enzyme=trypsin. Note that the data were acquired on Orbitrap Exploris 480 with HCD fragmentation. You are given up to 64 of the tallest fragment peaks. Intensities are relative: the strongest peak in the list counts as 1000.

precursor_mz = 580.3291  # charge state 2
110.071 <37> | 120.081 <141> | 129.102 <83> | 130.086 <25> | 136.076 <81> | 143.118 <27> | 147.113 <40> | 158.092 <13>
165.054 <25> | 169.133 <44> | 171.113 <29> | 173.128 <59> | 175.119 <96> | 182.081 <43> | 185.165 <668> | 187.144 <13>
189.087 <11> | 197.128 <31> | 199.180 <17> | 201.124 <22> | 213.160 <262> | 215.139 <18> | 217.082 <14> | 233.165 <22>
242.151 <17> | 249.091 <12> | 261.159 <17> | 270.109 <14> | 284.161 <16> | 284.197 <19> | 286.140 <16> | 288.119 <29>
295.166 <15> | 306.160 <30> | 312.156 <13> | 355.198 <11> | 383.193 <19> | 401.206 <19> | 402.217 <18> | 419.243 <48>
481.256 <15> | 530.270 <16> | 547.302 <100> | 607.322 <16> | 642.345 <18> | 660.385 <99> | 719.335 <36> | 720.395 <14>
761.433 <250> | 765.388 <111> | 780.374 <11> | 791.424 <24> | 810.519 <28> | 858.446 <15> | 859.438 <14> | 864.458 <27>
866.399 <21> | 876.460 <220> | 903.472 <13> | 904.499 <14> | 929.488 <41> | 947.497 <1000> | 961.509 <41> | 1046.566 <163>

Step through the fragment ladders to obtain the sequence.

Precursor at m/z 580.3291 and 2+, hence neutral mass 1158.644 Da.

y ions read from the C-terminal end; the starting point is water plus a proton (19.018):
y1 175.119: +156.101 = R
y2 306.160: +131.041 = M
y3 419.243: +113.083 = L/I
y4 547.302: +128.059 = Q
y5 660.385: +113.083 = L/I
y6 761.433: +101.048 = T
y7 876.460: +115.027 = D
y8 947.497: +71.037 = A
y9 1046.566: +99.069 = V
The whole peptide (MH+) lies 113.08 above the last y ion, matching L/I

Series: b; read from: N-terminus; start: a proton (1.007):
b2 213.160: +212.153 = a gap that may be L/I + V (this step gives no order)
b3 284.197: +71.037 = A

The matching sequence is IVADTLQLMR, which has a calculated mass of 1158.643 Da. These steps cannot tell L from I.

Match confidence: almost certain
Labelled peaks: 175.119 = y1 | 306.160 = y2 | 419.243 = y3 | 547.302 = y4 | 660.385 = y5 | 761.433 = y6 | 876.460 = y7 | 947.497 = y8 | 1046.566 = y9 | 213.160 = b2 | 284.197 = b3 | 158.092 = y1-NH3 | 402.217 = y3-NH3 | 530.270 = y4-NH3 | 858.446 = y7-H2O | 859.438 = y7-NH3 | 929.488 = y8-H2O | 185.165 = a2 | 143.118 = int(VA-CO) | 171.113 = int(VA) | 187.144 = int(TL-CO) | 189.087 = int(DT-CO) | 197.128 = int(TL-H2O) | 215.139 = int(TL) | 217.082 = int(DT) | 242.151 = int(LQ) | 270.109 = int(ADT-H2O) | 286.140 = int(VAD) | 288.119 = int(ADT)